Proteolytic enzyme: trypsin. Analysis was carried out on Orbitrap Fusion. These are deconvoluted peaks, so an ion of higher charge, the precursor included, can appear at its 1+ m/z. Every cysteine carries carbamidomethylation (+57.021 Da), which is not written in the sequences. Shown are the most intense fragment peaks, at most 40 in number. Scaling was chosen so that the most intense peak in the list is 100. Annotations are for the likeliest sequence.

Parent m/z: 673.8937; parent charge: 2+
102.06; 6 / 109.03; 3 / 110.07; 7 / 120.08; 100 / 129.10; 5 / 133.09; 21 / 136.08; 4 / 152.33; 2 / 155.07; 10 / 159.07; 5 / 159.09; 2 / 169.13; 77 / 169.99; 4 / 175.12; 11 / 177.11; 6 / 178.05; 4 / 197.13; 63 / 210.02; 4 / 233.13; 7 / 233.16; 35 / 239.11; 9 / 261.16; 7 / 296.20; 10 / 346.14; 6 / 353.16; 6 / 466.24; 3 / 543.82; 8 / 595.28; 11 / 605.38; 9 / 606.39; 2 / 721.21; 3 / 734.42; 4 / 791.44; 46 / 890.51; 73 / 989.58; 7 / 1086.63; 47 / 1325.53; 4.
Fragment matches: imm E 102.06, imm F 120.08, int PV-CO 169.13, y1 175.12, int PV 197.13, a2 233.16, b2 261.16, int PVV 296.20, y10++ 543.82, y5 605.38, y6 734.42, y7 791.44, y8 890.51, y9 989.58, y10 1086.63
ID: FIPVVGEGFLLR [0.99]
Modified residues: none | Calculated mass: 1345.7758 Da | Mass error: -2.2 ppm | Intensity explained: 80% | Cleavages seen: 7 of 11 | Observed mass: 1345.773 Da | Order not fixed by the main ion series: F1-I2, G8-L11